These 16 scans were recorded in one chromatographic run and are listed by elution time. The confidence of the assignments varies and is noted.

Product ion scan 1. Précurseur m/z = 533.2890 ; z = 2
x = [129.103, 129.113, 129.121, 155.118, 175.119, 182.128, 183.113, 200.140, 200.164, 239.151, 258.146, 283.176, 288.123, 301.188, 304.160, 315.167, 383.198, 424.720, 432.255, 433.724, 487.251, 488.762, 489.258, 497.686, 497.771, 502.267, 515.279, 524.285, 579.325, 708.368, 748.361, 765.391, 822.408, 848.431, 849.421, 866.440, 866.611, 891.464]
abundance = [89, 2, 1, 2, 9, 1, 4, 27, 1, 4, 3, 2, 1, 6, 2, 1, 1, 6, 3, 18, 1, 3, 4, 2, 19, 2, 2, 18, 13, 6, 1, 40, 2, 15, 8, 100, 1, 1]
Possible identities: {"AKTGEFKER": "99%"}
Error: +1.9 ppm | Bonds covered: 8 of 8 | Residues whose order the peaks leave open: none
Peak labels: 129.11 imm(R), 175.12 y1, 182.13 b2-H2O, 183.11 b2-NH3, 200.14 b2, 258.15 internal-KE, 283.18 b3-H2O, 301.19 b3, 304.16 y2, 383.20 y6++, 424.72 y7-H2O++, 432.26 y3, 433.72 y7++, 487.25 b5, 488.76 y8-H2O++, 489.26 y8-NH3++, 497.77 y8++, 524.29 precursor-H2O++, 579.33 y4, 708.37 y5, 748.36 y6-NH3, 765.39 y6, 848.43 y7-H2O, 849.42 y7-NH3, 866.44 y7, 891.46 b8

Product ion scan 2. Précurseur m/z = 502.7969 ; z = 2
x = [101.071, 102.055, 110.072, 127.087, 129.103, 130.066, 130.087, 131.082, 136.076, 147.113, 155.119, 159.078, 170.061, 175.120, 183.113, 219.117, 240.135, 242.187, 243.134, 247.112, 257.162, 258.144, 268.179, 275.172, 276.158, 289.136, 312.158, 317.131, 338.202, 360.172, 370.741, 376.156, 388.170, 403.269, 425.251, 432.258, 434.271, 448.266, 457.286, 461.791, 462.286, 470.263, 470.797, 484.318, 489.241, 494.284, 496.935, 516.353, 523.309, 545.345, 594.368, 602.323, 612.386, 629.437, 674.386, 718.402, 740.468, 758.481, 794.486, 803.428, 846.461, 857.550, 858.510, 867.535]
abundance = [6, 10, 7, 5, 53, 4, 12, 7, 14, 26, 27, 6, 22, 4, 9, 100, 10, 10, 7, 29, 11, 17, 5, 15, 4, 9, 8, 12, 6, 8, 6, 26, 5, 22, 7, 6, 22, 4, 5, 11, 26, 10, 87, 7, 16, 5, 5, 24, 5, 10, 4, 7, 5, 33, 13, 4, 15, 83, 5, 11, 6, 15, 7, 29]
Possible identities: {"M[+15.9949]VELLKQK": "99%"}
Error: +5.6 ppm | Bonds covered: 7 of 7 | Residues whose order the peaks leave open: none
Peak labels: 101.07 imm(Q), 102.06 imm(E), 129.10 y1-H2O, 130.09 y1-NH3, 147.11 y1, 183.11 b2-CH4SO, 219.12 a2, 242.19 internal-LK, 243.13 internal-EL, 247.11 b2, 257.16 y2-H2O, 258.14 y2-NH3, 275.17 y2, 312.16 b3-CH4SO, 370.74 y6-H2O++, 376.16 b3, 403.27 y3, 470.80 precursor-CH4SO++, 484.32 internal-ELLK, 489.24 b4, 494.28 precursor-NH3++, 516.35 y4, 602.32 b5, 629.44 y5, 740.47 y6-H2O, 758.48 y6, 794.49 b7-CH4SO, 857.55 y7

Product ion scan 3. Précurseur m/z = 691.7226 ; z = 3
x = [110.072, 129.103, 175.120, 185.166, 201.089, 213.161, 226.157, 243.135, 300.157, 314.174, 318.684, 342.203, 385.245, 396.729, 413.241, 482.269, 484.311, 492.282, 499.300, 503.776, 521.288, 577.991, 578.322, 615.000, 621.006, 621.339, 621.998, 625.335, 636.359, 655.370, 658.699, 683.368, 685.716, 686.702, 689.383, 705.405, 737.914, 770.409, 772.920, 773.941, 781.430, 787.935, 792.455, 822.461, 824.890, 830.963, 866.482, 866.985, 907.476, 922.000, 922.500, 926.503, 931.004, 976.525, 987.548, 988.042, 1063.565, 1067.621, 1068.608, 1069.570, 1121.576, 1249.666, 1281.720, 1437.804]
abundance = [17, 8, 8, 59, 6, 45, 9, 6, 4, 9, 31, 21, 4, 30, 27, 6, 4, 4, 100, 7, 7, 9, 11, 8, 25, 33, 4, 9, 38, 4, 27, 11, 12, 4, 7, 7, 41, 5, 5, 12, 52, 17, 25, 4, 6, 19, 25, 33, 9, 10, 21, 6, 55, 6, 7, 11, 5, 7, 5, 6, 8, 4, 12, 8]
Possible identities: {"VLEAVSPKKDVDGVHPINR": "99%"}
Error: +3.9 ppm | Bonds covered: 15 of 18 | Residues whose order the peaks leave open: G13-V14, P16-N18
Peak labels: 110.07 imm(H), 175.12 y1, 185.17 a2, 201.09 internal-EA, 213.16 b2, 226.16 internal-PK, 243.14 internal-LE, 300.16 internal-EAV, 314.17 internal-LEA, 318.68 y5++, 342.20 b3, 385.25 a4, 396.73 y7++, 413.24 b4, 482.27 y4-NH3, 499.30 y4, 503.78 y9++, 577.99 y16+++, 578.32 y16+++ isotope, 621.01 y17+++, 621.34 y17+++ isotope, 625.34 y11++, 636.36 y5, 658.70 y18+++, 685.72 precursor-H2O+++, 689.38 y12++, 737.91 y13++, 772.92 y14-NH3++, 781.43 y14++, 787.94 b15++, 792.46 y7, 830.96 y15++, 866.48 y16++, 866.99 y16++ isotope, 907.48 y8, 922.00 y17-H2O++, 922.50 y17-NH3++, 931.00 y17++, 987.55 y18++, 988.04 y18++ isotope, 1067.62 b10, 1121.58 y10, 1249.67 y11, 1281.72 b12, 1437.80 b14

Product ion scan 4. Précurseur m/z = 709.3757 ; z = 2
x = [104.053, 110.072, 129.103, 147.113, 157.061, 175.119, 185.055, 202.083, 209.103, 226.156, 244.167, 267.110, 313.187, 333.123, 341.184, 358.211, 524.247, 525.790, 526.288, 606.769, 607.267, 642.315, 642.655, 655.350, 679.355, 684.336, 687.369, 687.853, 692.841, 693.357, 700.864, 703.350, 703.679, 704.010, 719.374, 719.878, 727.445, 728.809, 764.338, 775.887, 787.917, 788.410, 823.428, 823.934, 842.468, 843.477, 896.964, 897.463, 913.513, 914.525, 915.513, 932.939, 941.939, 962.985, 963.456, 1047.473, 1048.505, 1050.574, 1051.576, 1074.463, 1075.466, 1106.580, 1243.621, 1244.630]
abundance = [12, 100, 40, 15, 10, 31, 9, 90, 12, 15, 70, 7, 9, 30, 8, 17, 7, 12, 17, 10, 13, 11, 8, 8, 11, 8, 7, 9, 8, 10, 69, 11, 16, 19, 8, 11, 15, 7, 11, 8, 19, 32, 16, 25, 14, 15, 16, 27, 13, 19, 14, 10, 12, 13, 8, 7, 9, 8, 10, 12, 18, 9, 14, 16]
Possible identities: {"RLLEYTAMQHR": "85%"}
Error: +5.1 ppm | Bonds covered: 3 of 10 | Residues whose order the peaks leave open: R1-T6, A7-Q9
Peak labels: 104.05 imm(M), 110.07 imm(H), 175.12 y1, 642.32 y5, 700.86 precursor-NH3++, 1106.58 b9, 1243.62 b10, 1244.63 y10-NH3

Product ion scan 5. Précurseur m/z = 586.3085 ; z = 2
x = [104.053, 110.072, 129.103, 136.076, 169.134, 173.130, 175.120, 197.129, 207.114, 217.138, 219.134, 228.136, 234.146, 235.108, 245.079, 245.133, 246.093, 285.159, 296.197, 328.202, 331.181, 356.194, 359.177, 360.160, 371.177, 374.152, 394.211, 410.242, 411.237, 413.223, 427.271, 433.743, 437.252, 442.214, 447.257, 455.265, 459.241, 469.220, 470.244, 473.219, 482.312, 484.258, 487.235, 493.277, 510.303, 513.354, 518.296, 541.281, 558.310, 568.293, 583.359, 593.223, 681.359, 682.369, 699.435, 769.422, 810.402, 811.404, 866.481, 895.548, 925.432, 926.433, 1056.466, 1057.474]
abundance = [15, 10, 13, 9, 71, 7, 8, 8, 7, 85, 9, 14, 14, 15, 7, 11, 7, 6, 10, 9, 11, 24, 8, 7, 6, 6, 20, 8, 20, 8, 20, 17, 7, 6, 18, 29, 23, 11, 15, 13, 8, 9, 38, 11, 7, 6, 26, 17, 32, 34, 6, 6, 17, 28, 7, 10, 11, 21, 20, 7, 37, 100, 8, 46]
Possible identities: {"YAAPGETPPLR": "90%"}
Error: -0.7 ppm | Bonds covered: 6 of 10 | Residues whose order the peaks leave open: Y1-A2, G5-E6, P8-L10
Peak labels: 136.08 imm(Y), 175.12 y1, 207.11 a2, 235.11 b2, 433.74 y8++, 442.21 b5-H2O, 482.31 y4, 583.36 y5, 769.42 y7, 866.48 y8
Further peaks fit a co-eluting peptide: IMDEYAGGVSK (2+, m/z 585.28): 234.15 y2, 245.13 b2, 360.16 b3, 447.26 y5, 518.30 y6, 681.36 y7, 810.40 y8, 925.43 y9, 1056.47 y10

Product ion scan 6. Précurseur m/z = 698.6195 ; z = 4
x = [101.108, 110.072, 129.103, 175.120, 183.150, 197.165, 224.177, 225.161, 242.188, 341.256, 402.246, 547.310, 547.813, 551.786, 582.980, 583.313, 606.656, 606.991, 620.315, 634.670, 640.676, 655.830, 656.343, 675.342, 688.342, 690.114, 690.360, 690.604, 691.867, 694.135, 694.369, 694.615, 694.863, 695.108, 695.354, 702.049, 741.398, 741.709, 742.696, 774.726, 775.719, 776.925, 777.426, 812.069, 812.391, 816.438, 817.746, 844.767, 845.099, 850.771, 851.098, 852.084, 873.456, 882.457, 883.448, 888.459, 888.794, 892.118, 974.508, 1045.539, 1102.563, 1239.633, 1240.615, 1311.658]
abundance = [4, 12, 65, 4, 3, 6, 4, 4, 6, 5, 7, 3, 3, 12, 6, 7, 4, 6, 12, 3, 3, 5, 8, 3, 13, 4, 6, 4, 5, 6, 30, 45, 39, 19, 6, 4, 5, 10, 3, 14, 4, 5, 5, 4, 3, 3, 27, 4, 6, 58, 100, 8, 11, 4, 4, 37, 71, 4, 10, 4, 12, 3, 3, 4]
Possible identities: {"KLVEVAEREGAEAVAHGATGKGNDQVR": "99%"}
Error: +4.2 ppm | Bonds covered: 17 of 26 | Residues whose order the peaks leave open: A6-E12, G22-D24, Q25-V26
Peak labels: 101.11 a1, 110.07 imm(H), 175.12 y1, 224.18 b2-H2O, 225.16 b2-NH3, 242.19 b2, 341.26 b3, 402.25 y3, 547.31 b10-H2O++, 547.81 b10-H2O++ isotope, 551.79 y11++, 582.98 b17+++, 583.31 b11-NH3++, 606.66 b18+++, 606.99 b18+++ isotope, 620.32 y12++, 655.83 y13++, 656.34 b12++, 688.34 y6, 691.87 b13++, 694.37 precursor-NH3++++, 694.62 precursor-NH3++++ isotope, 694.86 precursor-NH3++++ 2nd isotope, 695.11 precursor-NH3++++ 3rd isotope, 702.05 b21+++, 741.40 b14++, 741.71 y22+++, 774.73 y23+++, 776.93 b15++, 777.43 b15++ isotope, 816.44 y7, 817.75 y24+++, 850.77 y25+++, 851.10 y25+++ isotope, 873.46 y8, 888.46 y26+++, 888.79 y26+++ isotope, 974.51 y9, 1045.54 y10, 1102.56 y11, 1239.63 y12

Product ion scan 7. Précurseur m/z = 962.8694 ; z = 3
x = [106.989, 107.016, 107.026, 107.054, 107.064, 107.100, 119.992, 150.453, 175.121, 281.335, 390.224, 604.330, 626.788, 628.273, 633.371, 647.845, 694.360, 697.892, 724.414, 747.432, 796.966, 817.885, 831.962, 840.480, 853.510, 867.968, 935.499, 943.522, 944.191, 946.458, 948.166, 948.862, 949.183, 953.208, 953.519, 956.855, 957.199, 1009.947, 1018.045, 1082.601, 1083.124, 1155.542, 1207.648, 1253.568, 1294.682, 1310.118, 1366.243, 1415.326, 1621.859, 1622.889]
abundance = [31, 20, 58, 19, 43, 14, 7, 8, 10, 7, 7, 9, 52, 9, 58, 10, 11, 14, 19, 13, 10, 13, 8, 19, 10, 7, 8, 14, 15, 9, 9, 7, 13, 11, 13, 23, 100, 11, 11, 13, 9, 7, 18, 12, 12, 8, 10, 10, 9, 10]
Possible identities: {"RPLRVGIISTGDEVVSPEEKPAPGQVR": "90%"}
Error: +4.9 ppm | Bonds covered: 9 of 26 | Residues whose order the peaks leave open: R1-D12, P17-E18, P21-V26
Peak labels: 175.12 y1, 604.33 y11++, 633.37 b12++, 647.85 y12++, 697.89 b13++, 724.41 y7, 747.43 b14++, 796.97 b15++, 831.96 b16-NH3++, 840.48 b16++, 953.52 b18++, 956.86 precursor-H2O+++, 957.20 precursor-NH3+++, 1018.05 b19++, 1207.65 y11, 1294.68 y12, 1621.86 y15

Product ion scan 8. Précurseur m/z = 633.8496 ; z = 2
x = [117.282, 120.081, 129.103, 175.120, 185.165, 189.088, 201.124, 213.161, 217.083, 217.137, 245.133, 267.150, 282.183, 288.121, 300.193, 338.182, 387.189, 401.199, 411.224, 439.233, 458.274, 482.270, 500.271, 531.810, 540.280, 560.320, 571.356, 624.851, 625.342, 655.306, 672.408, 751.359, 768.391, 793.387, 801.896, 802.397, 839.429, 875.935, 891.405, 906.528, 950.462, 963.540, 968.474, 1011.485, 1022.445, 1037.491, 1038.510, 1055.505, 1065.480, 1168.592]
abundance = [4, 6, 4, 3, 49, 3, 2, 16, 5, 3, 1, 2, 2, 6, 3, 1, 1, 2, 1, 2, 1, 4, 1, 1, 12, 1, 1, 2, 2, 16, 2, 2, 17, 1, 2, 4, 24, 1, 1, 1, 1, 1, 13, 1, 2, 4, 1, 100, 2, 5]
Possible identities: {"FGVGPHTISVPR": "90%"}
Error: -2.7 ppm | Bonds covered: 8 of 11 | Residues whose order the peaks leave open: P5-H6, S9-P11
Peak labels: 120.08 imm(F), 175.12 y1, 458.27 y4, 482.27 y9++, 531.81 y10++, 560.32 y11++, 571.36 y5, 624.85 precursor-H2O++, 625.34 precursor-NH3++, 672.41 y6, 906.53 y8, 963.54 y9
Further peaks fit a co-eluting peptide: VISEALDTTYR (2+, m/z 634.33): 213.16 b2, 300.19 b3, 338.18 y2, 439.23 y3, 500.27 b5, 540.28 y4, 655.31 y5, 768.39 y6, 839.43 y7, 968.47 y8, 1055.51 y9, 1168.59 y10

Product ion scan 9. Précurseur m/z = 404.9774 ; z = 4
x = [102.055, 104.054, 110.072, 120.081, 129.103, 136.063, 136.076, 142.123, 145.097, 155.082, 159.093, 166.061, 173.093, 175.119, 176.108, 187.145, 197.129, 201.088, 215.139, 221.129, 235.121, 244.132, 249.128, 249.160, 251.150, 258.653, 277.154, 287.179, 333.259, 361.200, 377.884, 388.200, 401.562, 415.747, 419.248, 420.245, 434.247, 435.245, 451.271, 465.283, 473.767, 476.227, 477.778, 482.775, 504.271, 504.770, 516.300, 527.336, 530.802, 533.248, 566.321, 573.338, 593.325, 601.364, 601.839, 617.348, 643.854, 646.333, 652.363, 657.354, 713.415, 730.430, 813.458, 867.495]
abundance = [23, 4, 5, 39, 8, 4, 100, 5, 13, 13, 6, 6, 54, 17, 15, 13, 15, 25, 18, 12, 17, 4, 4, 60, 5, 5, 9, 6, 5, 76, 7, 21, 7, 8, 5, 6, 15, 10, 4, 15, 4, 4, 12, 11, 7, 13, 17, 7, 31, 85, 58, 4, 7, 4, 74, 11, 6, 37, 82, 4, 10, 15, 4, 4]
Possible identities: {"AEITAAMVKELRER": "99%"}
Error: +5.5 ppm | Bonds covered: 9 of 13 | Residues whose order the peaks leave open: A1-E2, K9-E10, L11-E13
Peak labels: 102.06 imm(E), 104.05 imm(M), 173.09 a2, 175.12 y1, 201.09 b2, 244.13 internal-TAA, 287.18 y4++, 377.88 y9+++, 401.56 y10+++, 415.75 y6++, 435.25 y11+++, 465.28 y7++, 530.80 y8++, 566.32 y9++, 593.33 y10-NH3++, 601.84 y10++, 643.85 y11-NH3++, 652.36 y11++, 813.46 y6-NH3

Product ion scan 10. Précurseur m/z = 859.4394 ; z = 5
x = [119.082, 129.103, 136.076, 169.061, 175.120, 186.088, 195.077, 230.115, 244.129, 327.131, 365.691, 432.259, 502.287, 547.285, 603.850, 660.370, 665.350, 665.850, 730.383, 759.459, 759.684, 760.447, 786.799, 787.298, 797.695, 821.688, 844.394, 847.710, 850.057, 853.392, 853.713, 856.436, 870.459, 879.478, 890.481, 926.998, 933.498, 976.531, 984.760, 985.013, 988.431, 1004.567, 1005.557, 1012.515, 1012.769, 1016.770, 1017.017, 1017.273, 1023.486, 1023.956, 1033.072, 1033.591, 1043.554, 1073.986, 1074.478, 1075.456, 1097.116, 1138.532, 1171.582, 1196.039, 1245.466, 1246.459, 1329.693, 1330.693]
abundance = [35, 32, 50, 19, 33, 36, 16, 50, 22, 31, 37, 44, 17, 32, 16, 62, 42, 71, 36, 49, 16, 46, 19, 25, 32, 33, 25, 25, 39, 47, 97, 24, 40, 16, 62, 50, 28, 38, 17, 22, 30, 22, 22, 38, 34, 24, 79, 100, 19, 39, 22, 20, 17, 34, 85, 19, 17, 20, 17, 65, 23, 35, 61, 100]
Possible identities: {"TQEEFFHTFNTLYEANKQIVISSDRPPKEIPTLEDR": "90%"}
Error: +5.0 ppm | Bonds covered: 8 of 35 | Residues whose order the peaks leave open: T1-Q2, E3-L12, Y13-Q18, S22-I30, P31-D35
Peak labels: 136.08 imm(Y), 175.12 y1, 230.12 b2, 365.69 y6++, 730.38 y6, 870.46 y15++, 927.00 y16++, 933.50 y24+++, 976.53 y17++, 1033.07 y18++

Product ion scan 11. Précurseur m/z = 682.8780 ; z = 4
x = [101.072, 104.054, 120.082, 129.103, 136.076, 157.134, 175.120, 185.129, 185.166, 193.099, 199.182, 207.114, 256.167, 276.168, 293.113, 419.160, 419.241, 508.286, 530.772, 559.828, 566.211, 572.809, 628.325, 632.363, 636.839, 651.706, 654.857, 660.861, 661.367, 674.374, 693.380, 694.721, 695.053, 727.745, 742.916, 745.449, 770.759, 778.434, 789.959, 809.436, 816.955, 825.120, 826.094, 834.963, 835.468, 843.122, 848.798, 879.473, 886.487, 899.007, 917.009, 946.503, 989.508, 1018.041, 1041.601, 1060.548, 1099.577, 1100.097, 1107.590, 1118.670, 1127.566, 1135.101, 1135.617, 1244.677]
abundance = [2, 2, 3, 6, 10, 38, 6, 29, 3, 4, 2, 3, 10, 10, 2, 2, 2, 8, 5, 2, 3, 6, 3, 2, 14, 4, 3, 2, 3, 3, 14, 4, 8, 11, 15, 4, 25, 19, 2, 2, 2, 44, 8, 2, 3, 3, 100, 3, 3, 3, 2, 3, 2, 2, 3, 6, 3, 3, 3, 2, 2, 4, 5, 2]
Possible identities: {"ALAYEVERQIAVLQEGGRIVQETR": "99%"}
Error: +5.9 ppm | Bonds covered: 17 of 23 | Residues whose order the peaks leave open: G16-E22
Peak labels: 101.07 imm(Q), 136.08 imm(Y), 157.13 a2, 175.12 y1, 185.13 b2, 256.17 b3, 276.17 y2, 293.11 internal-YE, 508.29 y9++, 530.77 b9++, 572.81 y10++, 628.33 y11-NH3++, 636.84 y11++, 651.71 y17+++, 693.38 y12++, 694.72 y18+++, 695.05 y18+++ isotope, 727.75 y19+++, 742.92 y13++, 770.76 y20+++, 778.43 y14++, 825.12 y21+++, 848.80 y22+++, 886.49 y23+++, 899.01 y16++, 1060.55 b9, 1244.68 b11

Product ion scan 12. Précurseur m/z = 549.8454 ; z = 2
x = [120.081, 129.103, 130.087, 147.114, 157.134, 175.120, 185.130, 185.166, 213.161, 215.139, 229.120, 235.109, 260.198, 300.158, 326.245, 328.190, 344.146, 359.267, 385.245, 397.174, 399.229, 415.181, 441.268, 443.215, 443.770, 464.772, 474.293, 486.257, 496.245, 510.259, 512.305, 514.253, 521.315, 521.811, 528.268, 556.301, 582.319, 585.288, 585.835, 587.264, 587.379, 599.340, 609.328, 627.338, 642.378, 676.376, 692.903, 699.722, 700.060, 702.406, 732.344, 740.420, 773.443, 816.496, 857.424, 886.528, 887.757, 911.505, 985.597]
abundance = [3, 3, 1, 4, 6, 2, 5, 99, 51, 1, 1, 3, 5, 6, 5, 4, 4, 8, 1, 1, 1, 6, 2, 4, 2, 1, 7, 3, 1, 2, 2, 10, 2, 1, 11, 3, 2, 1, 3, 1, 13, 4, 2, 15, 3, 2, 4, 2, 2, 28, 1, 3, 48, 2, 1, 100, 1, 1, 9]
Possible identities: {"LVLADLDVLK": "99%"}
Error: +6.0 ppm | Bonds covered: 9 of 9 | Residues whose order the peaks leave open: none
Peak labels: 129.10 y1-H2O, 130.09 y1-NH3, 147.11 y1, 157.13 internal-LA-CO, 185.13 internal-LA, 185.17 a2, 213.16 b2, 229.12 internal-DL, 260.20 y2, 300.16 internal-LAD, 326.25 b3, 328.19 internal-LDV, 344.15 internal-DLD, 359.27 y3, 415.18 internal-ADLD, 443.22 internal-DLDV, 443.77 y8++, 474.29 y4, 512.31 b5, 587.38 y5, 702.41 y6, 740.42 b7, 773.44 y7, 886.53 y8, 985.60 y9

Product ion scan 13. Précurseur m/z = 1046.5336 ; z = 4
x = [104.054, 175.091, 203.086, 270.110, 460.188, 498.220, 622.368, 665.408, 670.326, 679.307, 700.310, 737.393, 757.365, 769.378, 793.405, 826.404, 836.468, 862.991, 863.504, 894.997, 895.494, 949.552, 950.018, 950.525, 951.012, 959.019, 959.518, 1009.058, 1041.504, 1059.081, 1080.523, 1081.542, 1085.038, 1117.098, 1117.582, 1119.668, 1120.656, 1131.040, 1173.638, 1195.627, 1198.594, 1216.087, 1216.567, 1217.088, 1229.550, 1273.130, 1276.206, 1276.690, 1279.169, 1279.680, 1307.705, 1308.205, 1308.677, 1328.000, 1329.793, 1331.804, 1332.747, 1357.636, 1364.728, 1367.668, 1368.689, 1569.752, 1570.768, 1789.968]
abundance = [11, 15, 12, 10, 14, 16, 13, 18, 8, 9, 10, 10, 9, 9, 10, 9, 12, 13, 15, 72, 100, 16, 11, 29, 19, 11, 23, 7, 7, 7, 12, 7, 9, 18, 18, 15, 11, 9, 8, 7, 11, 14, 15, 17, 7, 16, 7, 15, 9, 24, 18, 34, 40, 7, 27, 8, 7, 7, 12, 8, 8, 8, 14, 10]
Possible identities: {"MVGPDEVEDGKVEVIGPDIDTAQPGSAM[+15.9949]PLGIIVDVYGRK": "60%"}
Peak labels: 104.05 imm(M), 270.11 internal-GPD, 460.19 internal-PGSAM[+15.9949], 622.37 y5, 665.41 y12++, 737.39 y6, 836.47 y7, 862.99 y17-CH4SO++, 895.00 y17++, 895.49 y17++ isotope, 949.55 y8, 950.02 y18-H2O++, 950.53 y18-NH3++, 959.02 y18++, 959.52 y18++ isotope, 1119.67 y10, 1329.79 y12

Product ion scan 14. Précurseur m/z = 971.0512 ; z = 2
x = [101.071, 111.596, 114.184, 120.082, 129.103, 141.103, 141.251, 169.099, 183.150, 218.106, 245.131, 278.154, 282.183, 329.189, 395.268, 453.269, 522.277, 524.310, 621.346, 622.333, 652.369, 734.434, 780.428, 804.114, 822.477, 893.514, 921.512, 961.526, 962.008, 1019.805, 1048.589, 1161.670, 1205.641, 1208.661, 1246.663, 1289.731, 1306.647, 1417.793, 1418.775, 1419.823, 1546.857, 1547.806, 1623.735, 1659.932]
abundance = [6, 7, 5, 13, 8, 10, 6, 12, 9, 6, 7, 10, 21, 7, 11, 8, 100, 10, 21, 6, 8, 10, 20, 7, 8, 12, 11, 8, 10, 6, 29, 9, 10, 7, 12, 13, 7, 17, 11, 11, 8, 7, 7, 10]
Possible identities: {"APILEGAQIAQVIVPFM[+15.9949]K": "90%"}
Error: +3.8 ppm | Bonds covered: 7 of 17 | Residues whose order the peaks leave open: A1-P2, G6-A7, A10-K18
Peak labels: 101.07 imm(Q), 120.08 imm(F), 129.10 y1-H2O, 141.10 a2, 169.10 b2, 282.18 b3, 395.27 b4, 524.31 b5, 652.37 b7, 780.43 b8, 893.51 b9, 1048.59 y9, 1161.67 y10, 1289.73 y11, 1417.79 y13, 1659.93 y15

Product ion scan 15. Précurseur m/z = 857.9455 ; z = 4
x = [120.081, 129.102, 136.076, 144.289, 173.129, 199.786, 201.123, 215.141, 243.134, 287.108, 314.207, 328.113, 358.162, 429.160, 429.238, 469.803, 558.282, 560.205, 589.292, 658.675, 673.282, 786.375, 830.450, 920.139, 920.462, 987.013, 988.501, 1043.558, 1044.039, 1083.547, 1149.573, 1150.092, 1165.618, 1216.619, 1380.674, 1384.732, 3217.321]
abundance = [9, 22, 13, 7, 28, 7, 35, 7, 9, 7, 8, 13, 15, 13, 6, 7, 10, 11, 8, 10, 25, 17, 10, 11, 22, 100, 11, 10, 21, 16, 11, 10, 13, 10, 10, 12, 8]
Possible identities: {"SLLEDLPDDTMLLPPHAWPAEEKDIAAALEK": "90%"}
Error: +9.0 ppm | Bonds covered: 10 of 30 | Residues whose order the peaks leave open: S1-L2, E4-D5, P7-T10, M11-L12, P14-W18, P19-A20, E21-K23, D24-K31
Peak labels: 129.10 y1-H2O, 173.13 a2, 201.12 b2, 215.14 internal-LE-CO, 243.13 internal-LE, 314.21 b3, 328.11 internal-PDD, 358.16 internal-LED, 429.16 internal-PDDT, 558.28 b5, 560.21 internal-PDDTM, 589.29 internal-PPHAW, 673.28 internal-PDDTML, 830.45 y8, 920.14 y25+++, 987.01 y18++, 1043.56 y19++, 1165.62 y21++, 1216.62 y11, 1384.73 y13

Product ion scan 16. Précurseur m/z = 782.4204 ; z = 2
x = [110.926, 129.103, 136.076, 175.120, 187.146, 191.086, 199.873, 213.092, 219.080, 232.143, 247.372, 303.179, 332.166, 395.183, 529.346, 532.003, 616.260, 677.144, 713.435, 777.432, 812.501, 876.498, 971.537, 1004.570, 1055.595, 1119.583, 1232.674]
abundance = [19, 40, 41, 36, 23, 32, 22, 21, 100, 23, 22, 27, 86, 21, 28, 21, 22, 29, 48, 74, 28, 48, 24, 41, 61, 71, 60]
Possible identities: {"SMLLDQVTM[+15.9949]LLAGR": "99%"}
Error: +6.5 ppm | Bonds covered: 10 of 13 | Residues whose order the peaks leave open: S1-M2, T8-M9
Peak labels: 175.12 y1, 191.09 a2, 219.08 b2, 232.14 y2, 303.18 y3, 332.17 b3, 529.35 y5, 713.44 y7-CH4SO, 777.43 y7, 812.50 y8-CH4SO, 876.50 y8, 1004.57 y9, 1055.60 y10-CH4SO, 1119.58 y10, 1232.67 y11

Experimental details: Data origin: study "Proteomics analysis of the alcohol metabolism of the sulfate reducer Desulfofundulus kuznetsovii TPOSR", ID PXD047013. Origin (species): Desulfofundulus sp. TPOSR. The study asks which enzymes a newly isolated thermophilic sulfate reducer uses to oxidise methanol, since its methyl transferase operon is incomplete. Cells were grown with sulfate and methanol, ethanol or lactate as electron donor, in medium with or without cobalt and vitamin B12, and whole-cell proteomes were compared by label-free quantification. Sample conditions: strain: TPOSR (DSM 110707); genome: GCF_011393055.1; material: cells; treatment: lactate (20 mM) as electron donor; time: mid-exponential phase. Protein cleavage by trypsin. Which instrument and fragmentation? Orbitrap Exploris 480 and HCD.